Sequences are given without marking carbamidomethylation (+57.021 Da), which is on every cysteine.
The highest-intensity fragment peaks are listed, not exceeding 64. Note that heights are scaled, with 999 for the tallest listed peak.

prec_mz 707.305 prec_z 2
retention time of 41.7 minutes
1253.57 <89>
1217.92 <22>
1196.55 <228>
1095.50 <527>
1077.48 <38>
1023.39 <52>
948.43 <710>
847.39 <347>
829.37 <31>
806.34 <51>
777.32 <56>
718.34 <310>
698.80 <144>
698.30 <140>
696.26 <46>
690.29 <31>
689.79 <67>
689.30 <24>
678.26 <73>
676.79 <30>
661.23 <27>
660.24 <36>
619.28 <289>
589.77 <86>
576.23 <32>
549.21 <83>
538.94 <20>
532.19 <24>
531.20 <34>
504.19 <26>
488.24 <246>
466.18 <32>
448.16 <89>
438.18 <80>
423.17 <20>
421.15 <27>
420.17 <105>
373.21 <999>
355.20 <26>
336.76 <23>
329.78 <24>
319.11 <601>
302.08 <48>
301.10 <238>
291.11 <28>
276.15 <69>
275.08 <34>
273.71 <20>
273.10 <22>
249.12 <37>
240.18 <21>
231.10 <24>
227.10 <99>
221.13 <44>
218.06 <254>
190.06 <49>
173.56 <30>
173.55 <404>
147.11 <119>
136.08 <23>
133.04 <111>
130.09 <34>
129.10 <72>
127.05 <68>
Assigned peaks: y(1)-H2O = 129.10; y(1)-NH3 = 130.09; a(1) = 133.04; y(1) = 147.11; a(2) = 190.06; b(2) = 218.06; internal TF-CO = 221.13; internal PE = 227.10; internal TE = 231.10; internal TF = 249.12; y(2) = 276.15; a(3) = 291.11; b(3)-H2O = 301.10; b(3) = 319.11; y(3)-H2O = 355.20; y(3) = 373.21; a(4) = 438.18; b(4)-H2O = 448.16; b(4) = 466.18; y(4) = 488.24; b(5)-H2O = 549.21; y(10)-H2O++ = 589.77; y(5) = 619.28; b(6)-H2O = 678.26; b(6) = 696.26; parent-H2O++ = 698.30; parent-H2O++ isotope = 698.80; y(6) = 718.34; b(7)-H2O = 777.32; y(7)-H2O = 829.37; y(7) = 847.39; y(8) = 948.43; b(9)-H2O = 1023.39; y(9)-H2O = 1077.48; y(9) = 1095.50; y(10) = 1196.55; y(11) = 1253.57
Likeliest peptide: CGTFTEVMDPEK
Confidence: 99%
Modified residues: only the fixed ones | Theoretical neutral mass: 1412.5952 Da | Matched intensity: 83% | Backbone bonds with an ion: 11 of 11 | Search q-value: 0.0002

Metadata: Species: Mus musculus. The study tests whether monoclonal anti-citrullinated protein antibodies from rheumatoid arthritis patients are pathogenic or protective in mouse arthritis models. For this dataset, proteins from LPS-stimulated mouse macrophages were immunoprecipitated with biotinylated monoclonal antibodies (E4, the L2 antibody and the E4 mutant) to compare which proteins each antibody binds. Sample details: material: macrophage protein extract; treatment: LPS stimulation overnight; dose: 500 ng/ml LPS; extract: immunoprecipitation with biotinylated monoclonal antibody. The protease here was trypsin. Recorded with HCD fragmentation (instrument: Orbitrap Fusion Lumos).